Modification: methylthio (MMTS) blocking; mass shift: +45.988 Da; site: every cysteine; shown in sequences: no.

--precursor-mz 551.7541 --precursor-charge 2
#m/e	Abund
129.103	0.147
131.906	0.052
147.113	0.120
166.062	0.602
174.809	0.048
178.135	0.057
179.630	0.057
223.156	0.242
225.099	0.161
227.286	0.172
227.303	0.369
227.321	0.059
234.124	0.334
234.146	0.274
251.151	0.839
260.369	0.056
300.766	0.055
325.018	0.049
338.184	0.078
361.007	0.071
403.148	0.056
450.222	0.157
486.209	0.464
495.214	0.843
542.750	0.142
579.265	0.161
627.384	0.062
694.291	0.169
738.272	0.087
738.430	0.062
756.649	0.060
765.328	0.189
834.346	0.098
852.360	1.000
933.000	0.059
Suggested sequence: IHSADESESK
Estimated confidence: high
PTMs: none; Calculated mass: 1101.4938 Da; Precursor error: -0.2 ppm; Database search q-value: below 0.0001; Precursor neutral mass: 1101.494 Da
Peak assignments: y_1 at 147.113; y_2 at 234.146; y_4 at 450.222; y_5 at 579.265; y_6 at 694.291; y_7 at 765.328; y_8 at 852.360; y_9 2+ at 495.214; b_2 at 251.151; b_3 at 338.184; y_1-H2O at 129.103; y_8-H2O at 834.346; y_9-H2O 2+ at 486.209; a_2 at 223.156; prec-H2O 2+ at 542.750; internal-HS at 225.099; internal-SADE at 403.148

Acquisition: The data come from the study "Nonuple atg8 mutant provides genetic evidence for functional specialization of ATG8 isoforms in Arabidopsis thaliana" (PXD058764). Biological source: Arabidopsis thaliana. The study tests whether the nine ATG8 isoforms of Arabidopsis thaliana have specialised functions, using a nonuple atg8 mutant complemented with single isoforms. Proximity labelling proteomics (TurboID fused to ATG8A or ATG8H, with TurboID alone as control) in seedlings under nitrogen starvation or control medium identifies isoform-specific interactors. Sample conditions: strain: Col-0; material: seedlings, 7-day-old; extract: streptavidin pull-down of biotinylated proteins, on-bead trypsin digest. Proteolysis was carried out with trypsin. Peptides were fragmented with HCD and the spectra were recorded on Orbitrap Exploris 480.